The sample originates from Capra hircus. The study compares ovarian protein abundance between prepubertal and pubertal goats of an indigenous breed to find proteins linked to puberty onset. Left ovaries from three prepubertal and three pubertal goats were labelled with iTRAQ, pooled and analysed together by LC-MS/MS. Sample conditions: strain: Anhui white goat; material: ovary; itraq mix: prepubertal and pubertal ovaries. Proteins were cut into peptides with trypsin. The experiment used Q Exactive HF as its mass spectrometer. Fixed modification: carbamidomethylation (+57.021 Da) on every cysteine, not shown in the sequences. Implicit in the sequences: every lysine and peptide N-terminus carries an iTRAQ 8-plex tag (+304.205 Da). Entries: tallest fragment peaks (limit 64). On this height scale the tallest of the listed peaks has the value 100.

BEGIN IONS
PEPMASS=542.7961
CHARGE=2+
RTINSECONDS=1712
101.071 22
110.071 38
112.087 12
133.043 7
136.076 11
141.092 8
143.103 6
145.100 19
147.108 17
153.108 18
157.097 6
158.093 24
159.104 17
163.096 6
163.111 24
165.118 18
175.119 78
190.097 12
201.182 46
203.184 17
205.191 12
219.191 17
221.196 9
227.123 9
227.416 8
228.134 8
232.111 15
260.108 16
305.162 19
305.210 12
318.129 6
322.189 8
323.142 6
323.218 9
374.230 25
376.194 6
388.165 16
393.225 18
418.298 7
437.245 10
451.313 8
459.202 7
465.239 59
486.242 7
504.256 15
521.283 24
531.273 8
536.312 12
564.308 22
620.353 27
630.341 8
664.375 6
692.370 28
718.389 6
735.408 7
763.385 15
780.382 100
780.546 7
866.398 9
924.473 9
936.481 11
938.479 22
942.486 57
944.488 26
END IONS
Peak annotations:
* 101.071 = imm(Q)
* 112.087 = imm(R-NH3)
* 158.093 = y1-NH3
* 175.119 = y1
* 305.162 = y2-NH3
* 322.189 = y2
* 376.194 = y3-NH3
* 393.225 = y3
* 504.256 = y4-NH3
* 521.283 = y4
* 536.312 = a3
* 564.308 = b3
* 664.375 = a4
* 692.370 = b4
Best candidate: MAGQAFR (0.90)
Modified residues: only the fixed ones; Formula: C40[13C]7H77N14[15N]O12S; Monoisotopic mass: 1083.5802 Da; Mass error: -2.4 ppm